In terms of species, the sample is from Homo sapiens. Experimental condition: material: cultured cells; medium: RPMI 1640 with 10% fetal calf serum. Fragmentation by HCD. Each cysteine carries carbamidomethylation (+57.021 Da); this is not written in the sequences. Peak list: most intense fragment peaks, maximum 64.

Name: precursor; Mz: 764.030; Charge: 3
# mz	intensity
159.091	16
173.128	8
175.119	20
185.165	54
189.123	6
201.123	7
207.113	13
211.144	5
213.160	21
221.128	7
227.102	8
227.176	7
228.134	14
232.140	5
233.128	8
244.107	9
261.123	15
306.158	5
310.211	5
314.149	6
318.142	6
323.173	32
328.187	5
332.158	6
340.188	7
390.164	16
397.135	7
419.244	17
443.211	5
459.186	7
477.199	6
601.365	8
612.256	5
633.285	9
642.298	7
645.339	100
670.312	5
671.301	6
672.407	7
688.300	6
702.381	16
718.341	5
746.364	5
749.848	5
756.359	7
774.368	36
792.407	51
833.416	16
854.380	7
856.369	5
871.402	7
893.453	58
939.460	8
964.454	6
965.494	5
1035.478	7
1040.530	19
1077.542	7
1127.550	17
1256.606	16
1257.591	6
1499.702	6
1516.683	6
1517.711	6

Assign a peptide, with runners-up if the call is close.
LVDDPSFPYESFTFPELMR (near certain, 99%)

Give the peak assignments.
y1 at 175.119 | y2 at 306.158 | y3 at 419.244 | y5 at 645.339 | y5^2+ at 323.173 | y6 at 792.407 | y7 at 893.453 | y8 at 1040.530 | y9 at 1127.550 | y10 at 1256.606 | b2 at 213.160 | b3 at 328.187 | b4 at 443.211 | b7 at 774.368 | y12-NH3 at 1499.702 | y12-H2O^2+ at 749.848 | b7-H2O at 756.359 | a2 at 185.165 | internal PE at 227.102 | internal PY-CO at 233.128 | internal PY at 261.123 | internal PSF-H2O at 314.149 | internal PSF at 332.158 | internal PEL at 340.188 | internal PYE at 390.164 | internal PYES at 477.199

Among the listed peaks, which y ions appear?
y1, y2, y3, y5, y6, y7, y8, y9 and y10.

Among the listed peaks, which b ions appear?
b2, b3, b4 and b7.